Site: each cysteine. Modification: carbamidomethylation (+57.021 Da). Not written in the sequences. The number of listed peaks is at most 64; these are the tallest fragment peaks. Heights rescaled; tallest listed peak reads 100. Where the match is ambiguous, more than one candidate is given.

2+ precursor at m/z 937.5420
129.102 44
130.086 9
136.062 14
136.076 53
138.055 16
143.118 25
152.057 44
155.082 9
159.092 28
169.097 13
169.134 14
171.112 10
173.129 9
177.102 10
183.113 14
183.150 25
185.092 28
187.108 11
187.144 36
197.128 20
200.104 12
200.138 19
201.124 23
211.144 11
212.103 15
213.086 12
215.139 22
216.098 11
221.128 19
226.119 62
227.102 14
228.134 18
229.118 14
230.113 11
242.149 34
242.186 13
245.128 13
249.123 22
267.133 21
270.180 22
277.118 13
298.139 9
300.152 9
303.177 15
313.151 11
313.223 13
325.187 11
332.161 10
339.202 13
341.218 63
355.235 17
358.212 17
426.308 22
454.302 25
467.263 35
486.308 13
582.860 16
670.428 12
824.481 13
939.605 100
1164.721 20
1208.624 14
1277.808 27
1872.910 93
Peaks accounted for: {"y2": 267.133, "b3": 270.180, "b4": 341.218, "b5": 454.302, "b9": 939.605, "b11": 1164.721, "b11^2+": 582.860, "b12": 1277.808, "y2-H2O": 249.123, "a2": 129.102, "a3": 242.186, "a4": 313.223, "a5": 426.308, "internal GIA": 242.149, "internal LPQ": 339.202, "internal GIAL": 355.235, "internal PFL": 358.212, "internal PQLQ": 467.263, "internal LKPF": 486.308}
Proposed sequence: VGIALKPFLPQLQTTFT (confidence 85%)
Mods: none
Chemical formula: C90H144N20O23
Theoretical neutral mass: 1873.0713 Da
Precursor mass error: -1.0 ppm
Matched intensity: 38%
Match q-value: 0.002
Protein: Stalled ribosome sensor GCN1 (Gcn1, E9PVA8)
Protein's organism: Mus musculus
Residues whose order the peaks leave open: V1-I3, K6-L9, P10-Q11, Q13-T15, F16-T17

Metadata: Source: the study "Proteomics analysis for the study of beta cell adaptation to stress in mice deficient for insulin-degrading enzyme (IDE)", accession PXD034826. The sample was prepared from Mus musculus. Recorded for this sample: strain: NOD; material: pancreatic islets. The protease used was trypsin. Recorded on timsTOF. These are deconvoluted peaks, so an ion of higher charge, the precursor included, can appear at its 1+ m/z.